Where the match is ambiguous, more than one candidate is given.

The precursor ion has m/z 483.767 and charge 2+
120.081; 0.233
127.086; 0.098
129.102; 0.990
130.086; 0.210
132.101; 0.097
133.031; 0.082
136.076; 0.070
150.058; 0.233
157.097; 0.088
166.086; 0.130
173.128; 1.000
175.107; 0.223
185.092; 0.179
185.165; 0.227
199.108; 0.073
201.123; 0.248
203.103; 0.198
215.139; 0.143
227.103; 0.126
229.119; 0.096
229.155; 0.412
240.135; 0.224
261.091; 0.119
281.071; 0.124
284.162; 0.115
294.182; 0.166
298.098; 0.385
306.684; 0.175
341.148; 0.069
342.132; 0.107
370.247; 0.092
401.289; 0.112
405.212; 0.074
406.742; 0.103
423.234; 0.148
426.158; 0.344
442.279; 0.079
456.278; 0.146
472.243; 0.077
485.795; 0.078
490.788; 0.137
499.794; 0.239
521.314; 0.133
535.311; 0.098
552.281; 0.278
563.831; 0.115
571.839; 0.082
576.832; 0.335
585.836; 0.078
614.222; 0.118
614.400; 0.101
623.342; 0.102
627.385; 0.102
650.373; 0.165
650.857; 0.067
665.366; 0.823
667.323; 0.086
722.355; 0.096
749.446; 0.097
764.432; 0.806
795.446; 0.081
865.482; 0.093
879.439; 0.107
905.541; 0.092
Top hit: TTVIERTF
Estimated confidence: 99%
Calculated mass: 965.5182 Da
Intensity explained: 26%
Order not shown by the fragments: R6-T7
Peaks accounted for: 166.086 -> y1 +F | 423.234 -> y3 +RT | 552.281 -> y4 +E | 665.366 -> y5 +I | 764.432 -> y6 +V | 865.482 -> y7 +T | 203.103 -> b2 +TT | 185.092 -> b2-H2O | 284.162 -> b3-H2O | 175.107 -> a2 | 120.081 -> imm(F)

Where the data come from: Organism of origin: Homo sapiens. Proteolysis: chymotrypsin. Fragment spectra were generated by HCD and measured on Orbitrap Eclipse.